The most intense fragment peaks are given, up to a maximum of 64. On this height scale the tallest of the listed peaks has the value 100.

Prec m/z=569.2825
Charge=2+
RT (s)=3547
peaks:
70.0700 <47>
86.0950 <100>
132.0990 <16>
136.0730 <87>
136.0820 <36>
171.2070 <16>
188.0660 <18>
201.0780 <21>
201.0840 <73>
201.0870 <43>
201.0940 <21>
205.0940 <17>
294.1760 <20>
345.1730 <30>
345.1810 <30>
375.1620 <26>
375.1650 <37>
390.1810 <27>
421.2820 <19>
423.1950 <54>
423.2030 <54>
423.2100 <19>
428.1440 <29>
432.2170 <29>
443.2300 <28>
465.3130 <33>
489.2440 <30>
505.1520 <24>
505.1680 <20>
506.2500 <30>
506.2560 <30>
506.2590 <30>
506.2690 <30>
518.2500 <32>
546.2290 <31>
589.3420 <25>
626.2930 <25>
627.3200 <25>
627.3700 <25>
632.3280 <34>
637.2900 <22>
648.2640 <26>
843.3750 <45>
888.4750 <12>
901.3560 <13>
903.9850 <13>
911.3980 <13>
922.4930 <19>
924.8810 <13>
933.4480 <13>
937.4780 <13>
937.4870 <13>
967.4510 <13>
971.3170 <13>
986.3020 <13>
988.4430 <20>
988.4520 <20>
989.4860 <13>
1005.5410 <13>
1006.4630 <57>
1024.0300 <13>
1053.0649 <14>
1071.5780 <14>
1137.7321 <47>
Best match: AEIFGNPNYL (99%)
PTMs: none
Calculated monoisotopic mass: 1136.5502 Da
Intensity explained: 34%
Organism: Homo sapiens
Marked peaks: 86.10 = Imm-L/I; 132.10 = y1; 136.07 = Imm-Y; 201.09 = b2; 375.17 = int. PNY; 432.22 = int. IFGN; 443.23 = b4-H2O; 489.24 = y4-NH3; 506.26 = y4; 518.25 = b5; 632.33 = b6; 843.38 = b8; 937.48 = y8; 988.45 = b9-H2O; 1006.46 = b9

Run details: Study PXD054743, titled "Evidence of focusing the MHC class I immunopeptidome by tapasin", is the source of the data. The sample was obtained from Homo sapiens. Digestion enzyme: none used. Measured on TripleTOF 5600.